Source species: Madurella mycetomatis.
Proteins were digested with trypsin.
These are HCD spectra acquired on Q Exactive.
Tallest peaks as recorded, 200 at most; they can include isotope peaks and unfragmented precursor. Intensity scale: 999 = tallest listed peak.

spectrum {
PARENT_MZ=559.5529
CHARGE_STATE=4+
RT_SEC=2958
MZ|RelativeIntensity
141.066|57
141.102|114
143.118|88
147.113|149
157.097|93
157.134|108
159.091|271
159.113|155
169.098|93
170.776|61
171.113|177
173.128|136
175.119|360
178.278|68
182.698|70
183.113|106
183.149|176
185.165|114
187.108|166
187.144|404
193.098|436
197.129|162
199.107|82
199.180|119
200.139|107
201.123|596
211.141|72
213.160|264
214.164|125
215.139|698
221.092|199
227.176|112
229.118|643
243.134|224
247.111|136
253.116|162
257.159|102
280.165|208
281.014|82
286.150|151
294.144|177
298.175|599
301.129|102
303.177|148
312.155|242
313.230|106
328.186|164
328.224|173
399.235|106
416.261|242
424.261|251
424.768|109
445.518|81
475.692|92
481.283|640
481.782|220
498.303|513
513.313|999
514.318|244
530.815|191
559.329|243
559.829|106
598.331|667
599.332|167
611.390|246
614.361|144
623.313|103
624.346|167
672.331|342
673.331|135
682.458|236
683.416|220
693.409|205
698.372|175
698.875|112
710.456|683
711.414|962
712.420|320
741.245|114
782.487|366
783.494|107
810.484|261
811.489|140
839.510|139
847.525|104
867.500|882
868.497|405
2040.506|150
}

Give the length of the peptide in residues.
It contains 19 residues.

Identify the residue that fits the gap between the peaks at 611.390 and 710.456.
It works out to 99.066, which fits valine (V) (residue mass 99.068).

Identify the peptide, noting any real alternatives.
RLLDIVHNVGYDEPTPIQR - firm, 99%

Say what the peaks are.
y1 = 175.119 | y4^2+ = 257.159 | y2-NH3 = 286.150 | y2 = 303.177 | int(DIV) = 328.186 | y3-NH3 = 399.235 | y3 = 416.261 | b7^2+ = 424.261 | b8^2+ = 481.283 | b8^2+ iso1 = 481.782 | b4 = 498.303 | y4 = 513.313 | y4 iso1 = 514.318 | b9^2+ = 530.815 | b5 = 611.390 | y5 = 614.361 | a6 = 682.458 | y6-H2O = 693.409 | b12^2+ = 698.372 | b12^2+ iso1 = 698.875 | b6 = 710.456 | y6 = 711.414 | y6 iso1 = 712.420

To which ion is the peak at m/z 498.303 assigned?
The ion b4 gives the peak at m/z 498.303; it corresponds to the first 4 residues (RLLD), charge 1+.

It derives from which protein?
RNA helicase (MMYC01_202592, A0A175WAL5), residues 290 to 308.

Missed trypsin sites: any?
1, after R1.